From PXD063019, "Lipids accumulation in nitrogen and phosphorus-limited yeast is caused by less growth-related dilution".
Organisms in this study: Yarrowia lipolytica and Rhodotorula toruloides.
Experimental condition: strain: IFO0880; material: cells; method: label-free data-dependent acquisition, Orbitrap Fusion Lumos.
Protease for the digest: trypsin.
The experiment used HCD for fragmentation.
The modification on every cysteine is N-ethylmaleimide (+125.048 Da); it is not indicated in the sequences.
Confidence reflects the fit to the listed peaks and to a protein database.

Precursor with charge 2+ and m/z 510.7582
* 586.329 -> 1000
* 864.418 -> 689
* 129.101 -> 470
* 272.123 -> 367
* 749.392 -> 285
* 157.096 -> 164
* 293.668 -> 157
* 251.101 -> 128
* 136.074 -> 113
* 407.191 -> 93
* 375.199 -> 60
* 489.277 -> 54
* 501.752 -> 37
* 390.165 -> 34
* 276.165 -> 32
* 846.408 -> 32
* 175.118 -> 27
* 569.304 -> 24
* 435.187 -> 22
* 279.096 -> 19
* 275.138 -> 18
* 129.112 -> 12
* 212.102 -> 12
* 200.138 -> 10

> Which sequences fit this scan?
GVDYPNVTR
Probability: 0.99
Other candidates: none found

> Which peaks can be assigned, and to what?
ion	m/z
a(2)	129.101
imm. R	129.112
imm. Y	136.074
b(2)	157.096
y(1)	175.118
int. PN	212.102
int. DY-CO	251.101
b(3)	272.123
y(2)	276.165
int. DY	279.096
y(5)^2+	293.668
y(6)^2+	375.199
a(4)	407.191
b(4)	435.187
y(4)	489.277
p-H2O^2+	501.752
y(5)-NH3	569.304
y(5)	586.329
y(6)	749.392
y(7)	864.418

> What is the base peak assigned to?
For m/z 586.329, the assignment is y(5): the last 5 residues (PNVTR), charge 1+.